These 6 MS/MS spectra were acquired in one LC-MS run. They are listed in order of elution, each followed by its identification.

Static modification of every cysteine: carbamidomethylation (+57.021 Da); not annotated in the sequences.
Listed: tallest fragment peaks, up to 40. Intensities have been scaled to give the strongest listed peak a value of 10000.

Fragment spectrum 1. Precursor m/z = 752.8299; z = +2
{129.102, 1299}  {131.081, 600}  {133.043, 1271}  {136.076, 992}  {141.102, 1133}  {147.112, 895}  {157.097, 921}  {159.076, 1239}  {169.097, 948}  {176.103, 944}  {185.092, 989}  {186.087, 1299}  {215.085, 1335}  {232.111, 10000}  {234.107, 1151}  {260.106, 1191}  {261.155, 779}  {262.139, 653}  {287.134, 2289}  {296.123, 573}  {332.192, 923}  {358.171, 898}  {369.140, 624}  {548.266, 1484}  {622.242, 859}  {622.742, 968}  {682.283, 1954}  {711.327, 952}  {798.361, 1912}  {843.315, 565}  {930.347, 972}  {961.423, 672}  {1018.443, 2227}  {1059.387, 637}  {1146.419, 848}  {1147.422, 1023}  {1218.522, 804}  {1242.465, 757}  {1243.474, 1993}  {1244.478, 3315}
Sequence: TGQAEGYSYTDANK
Assignment confidence: confident, 99%
Modified residues: none
Calculated mass: 1503.6478 Da
Bond coverage: 11 of 13
Precursor neutral mass: 1503.645 Da
Peak assignments:
| m/z | ion |
|---|---|
| 287.13 | b3 |
| 1018.44 | y9 |
| 798.36 | y7 |
| 548.27 | y5 |
| 129.10 | y1-H2O |
| 159.08 | b2 |
| 136.08 | Imm-Y |
| 711.33 | y6 |
| 332.19 | y3 |
| 358.17 | b4 |
| 147.11 | y1 |
| 1218.52 | y11 |
| 261.16 | y2 |
| 961.42 | y8 |
| 131.08 | a2 |

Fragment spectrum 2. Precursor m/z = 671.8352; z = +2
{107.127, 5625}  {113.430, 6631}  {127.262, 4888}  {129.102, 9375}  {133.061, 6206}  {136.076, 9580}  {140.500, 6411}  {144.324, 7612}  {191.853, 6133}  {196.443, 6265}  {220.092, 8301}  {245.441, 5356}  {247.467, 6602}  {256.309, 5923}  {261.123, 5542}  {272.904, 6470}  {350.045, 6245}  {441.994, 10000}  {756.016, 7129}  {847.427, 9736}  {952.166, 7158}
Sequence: LPQPPEGQIYSN
Assignment confidence: fairly confident, 90%
Modified residues: none
Calculated mass: 1341.6565 Da
Bond coverage: 3 of 11
Precursor neutral mass: 1341.656 Da
Peak assignments:
| m/z | ion |
|---|---|
| 847.43 | b8 |
| 136.08 | Imm-Y |
| 220.09 | y2 |
| 133.06 | y1 |

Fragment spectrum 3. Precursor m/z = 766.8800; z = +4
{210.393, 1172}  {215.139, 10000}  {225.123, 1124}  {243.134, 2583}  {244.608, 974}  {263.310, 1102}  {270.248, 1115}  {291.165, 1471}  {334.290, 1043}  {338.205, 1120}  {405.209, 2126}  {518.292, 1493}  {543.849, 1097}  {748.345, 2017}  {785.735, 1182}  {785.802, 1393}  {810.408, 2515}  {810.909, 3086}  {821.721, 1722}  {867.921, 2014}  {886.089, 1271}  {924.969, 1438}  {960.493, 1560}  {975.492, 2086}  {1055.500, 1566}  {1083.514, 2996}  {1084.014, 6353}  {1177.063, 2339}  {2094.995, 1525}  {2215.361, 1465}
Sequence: EILGTAQSVGCTIDGRPPHDVIDDINSGK
Assignment confidence: fairly confident, 90%
Modified residues: only the fixed ones
Calculated mass: 3063.4931 Da
Bond coverage: 9 of 28
Precursor neutral mass: 3063.491 Da
Peak assignments:
| m/z | ion |
|---|---|
| 215.14 | a2 |
| 1084.01 | y20++ isotope |
| 810.91 | y15++ isotope |
| 1083.51 | y20++ |
| 243.13 | b2 |
| 810.41 | y15++ |
| 405.21 | y4 |
| 748.35 | y7 |
| 867.92 | y16++ |
| 960.49 | y9 |
| 518.29 | y5 |
| 291.17 | y3 |
| 225.12 | b2-H2O |
| 338.21 | b3-H2O |

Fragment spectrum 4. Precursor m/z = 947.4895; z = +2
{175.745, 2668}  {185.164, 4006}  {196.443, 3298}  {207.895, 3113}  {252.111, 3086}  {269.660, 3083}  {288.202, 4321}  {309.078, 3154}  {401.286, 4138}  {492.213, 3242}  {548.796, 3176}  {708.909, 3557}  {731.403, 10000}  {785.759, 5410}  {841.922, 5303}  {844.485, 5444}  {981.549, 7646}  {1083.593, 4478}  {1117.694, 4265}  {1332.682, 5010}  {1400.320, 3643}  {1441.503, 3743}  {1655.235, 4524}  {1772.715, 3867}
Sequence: IVEGYSYTHLSAGDLLR
Assignment confidence: fairly confident, 90%
Modified residues: none
Calculated mass: 1892.9632 Da
Bond coverage: 6 of 16
Precursor neutral mass: 1892.964 Da
Peak assignments:
| m/z | ion |
|---|---|
| 731.40 | y7 |
| 981.55 | y9 |
| 844.49 | y8 |
| 1332.68 | y12 |
| 288.20 | y2 |
| 401.29 | y3 |
| 185.16 | a2 |

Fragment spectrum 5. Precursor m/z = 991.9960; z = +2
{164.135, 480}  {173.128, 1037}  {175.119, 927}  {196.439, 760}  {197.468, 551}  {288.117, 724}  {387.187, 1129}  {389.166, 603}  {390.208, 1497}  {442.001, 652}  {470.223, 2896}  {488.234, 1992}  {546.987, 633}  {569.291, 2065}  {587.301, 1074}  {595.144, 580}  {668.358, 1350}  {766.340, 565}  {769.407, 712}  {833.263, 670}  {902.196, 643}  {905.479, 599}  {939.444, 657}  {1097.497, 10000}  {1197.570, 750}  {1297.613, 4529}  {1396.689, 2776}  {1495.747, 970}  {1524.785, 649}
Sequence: TVTDAVVTVPAYFNDSQR
Assignment confidence: fairly confident, 90%
Modified residues: none
Calculated mass: 1981.9745 Da
Bond coverage: 7 of 17
Precursor neutral mass: 1981.977 Da
Peak assignments:
| m/z | ion |
|---|---|
| 1097.50 | y9 |
| 1297.61 | y11 |
| 470.22 | b5-H2O |
| 1396.69 | y12 |
| 569.29 | b6-H2O |
| 488.23 | b5 |
| 390.21 | y3 |
| 668.36 | b7-H2O |
| 387.19 | VTDA internal |
| 587.30 | b6 |
| 173.13 | a2 |
| 1495.75 | y13 |
| 175.12 | y1 |
| 288.12 | TDA internal |
| 769.41 | b8-H2O |
| 766.34 | y6 |

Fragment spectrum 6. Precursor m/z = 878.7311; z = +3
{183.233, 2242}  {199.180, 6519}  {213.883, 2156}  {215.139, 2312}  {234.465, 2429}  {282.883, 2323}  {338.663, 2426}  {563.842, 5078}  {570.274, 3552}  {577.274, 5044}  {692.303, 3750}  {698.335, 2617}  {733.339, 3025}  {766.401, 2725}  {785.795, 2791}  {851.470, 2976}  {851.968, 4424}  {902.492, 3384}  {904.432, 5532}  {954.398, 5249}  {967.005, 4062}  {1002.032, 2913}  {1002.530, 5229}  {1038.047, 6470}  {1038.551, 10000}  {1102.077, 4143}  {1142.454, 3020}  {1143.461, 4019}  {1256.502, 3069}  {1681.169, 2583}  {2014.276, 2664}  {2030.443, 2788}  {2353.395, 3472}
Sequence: IIPTLEEYQQYNGMDFDCELR
Assignment confidence: fairly confident, 90%
Modified residues: only the fixed ones
Calculated mass: 2633.1778 Da
Bond coverage: 5 of 20
Precursor neutral mass: 2633.171 Da
Peak assignments:
| m/z | ion |
|---|---|
| 199.18 | a2 |
| 954.40 | y7 |
| 577.27 | y4 |
| 1143.46 | y9 isotope |
| 692.30 | y5 |
| 570.27 | PTLEE internal |
| 1256.50 | y10 |
| 733.34 | PTLEEY internal |
| 1142.45 | y9 |

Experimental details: Sample: Sparus aurata. The sample: material: skin mucus; treatment: hypoxia. Cleavage enzyme: trypsin. MS used: Q Exactive.